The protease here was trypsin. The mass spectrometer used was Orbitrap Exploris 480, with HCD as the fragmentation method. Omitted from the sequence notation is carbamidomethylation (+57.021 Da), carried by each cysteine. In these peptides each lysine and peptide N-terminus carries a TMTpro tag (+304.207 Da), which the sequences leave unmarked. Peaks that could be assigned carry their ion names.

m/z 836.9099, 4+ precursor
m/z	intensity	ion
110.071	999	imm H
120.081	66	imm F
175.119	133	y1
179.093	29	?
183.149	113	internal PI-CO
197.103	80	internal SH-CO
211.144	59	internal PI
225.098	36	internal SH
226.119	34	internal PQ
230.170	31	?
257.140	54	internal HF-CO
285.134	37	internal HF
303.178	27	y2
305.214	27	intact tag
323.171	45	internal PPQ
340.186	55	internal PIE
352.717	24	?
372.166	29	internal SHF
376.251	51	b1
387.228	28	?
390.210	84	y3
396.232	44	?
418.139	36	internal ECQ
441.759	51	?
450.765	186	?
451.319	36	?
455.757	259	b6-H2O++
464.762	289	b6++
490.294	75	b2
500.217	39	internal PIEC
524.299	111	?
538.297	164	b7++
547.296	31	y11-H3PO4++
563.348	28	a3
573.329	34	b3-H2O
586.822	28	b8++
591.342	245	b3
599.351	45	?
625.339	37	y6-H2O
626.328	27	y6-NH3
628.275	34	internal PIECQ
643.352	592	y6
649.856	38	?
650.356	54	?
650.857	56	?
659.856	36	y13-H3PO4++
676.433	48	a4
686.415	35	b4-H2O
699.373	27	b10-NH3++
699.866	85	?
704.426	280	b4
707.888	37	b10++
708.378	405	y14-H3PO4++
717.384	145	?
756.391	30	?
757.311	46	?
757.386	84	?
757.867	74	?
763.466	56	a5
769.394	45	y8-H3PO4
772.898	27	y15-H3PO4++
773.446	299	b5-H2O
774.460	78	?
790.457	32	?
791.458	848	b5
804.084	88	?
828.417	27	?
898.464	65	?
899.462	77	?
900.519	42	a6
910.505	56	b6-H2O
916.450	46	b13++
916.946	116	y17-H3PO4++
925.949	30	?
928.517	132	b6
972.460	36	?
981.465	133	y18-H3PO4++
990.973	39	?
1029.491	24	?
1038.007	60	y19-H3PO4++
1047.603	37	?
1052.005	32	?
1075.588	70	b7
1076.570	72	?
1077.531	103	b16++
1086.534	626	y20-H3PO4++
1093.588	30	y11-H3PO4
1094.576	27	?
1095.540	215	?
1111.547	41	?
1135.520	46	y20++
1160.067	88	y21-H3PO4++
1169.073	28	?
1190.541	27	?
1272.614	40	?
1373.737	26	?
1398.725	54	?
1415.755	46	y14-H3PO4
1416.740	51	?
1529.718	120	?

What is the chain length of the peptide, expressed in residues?
Length: 27 residues.

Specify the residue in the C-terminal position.
R, that is, arginine.

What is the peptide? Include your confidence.
ANTLSHFPIECQEPPQPARGS(ph)PGVSQR
Chance of being right: 99%

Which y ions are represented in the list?
y1, y2, y3, y6 and y20.